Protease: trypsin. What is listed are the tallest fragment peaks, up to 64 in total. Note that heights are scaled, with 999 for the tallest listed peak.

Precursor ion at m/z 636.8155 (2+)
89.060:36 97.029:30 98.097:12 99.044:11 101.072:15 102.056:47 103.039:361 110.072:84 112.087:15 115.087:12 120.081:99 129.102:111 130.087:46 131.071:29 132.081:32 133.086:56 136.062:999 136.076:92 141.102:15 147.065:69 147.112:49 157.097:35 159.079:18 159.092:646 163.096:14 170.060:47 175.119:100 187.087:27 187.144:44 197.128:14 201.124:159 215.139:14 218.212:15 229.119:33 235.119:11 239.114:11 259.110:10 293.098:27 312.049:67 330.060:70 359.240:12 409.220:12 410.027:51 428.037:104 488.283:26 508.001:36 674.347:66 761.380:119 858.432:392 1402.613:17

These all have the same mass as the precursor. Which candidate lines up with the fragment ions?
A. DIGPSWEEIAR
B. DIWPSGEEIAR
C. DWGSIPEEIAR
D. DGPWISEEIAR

B = DIWPSGEEIAR.

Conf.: very high
What each peak is: imm. E 102.056 | imm. R-NH3 112.087 | imm. W 159.092 | y1 175.119 | a2 201.124 | b2 229.119 | y3 359.240 | y4 488.283 | y6 674.347 | y7 761.380 | y8 858.432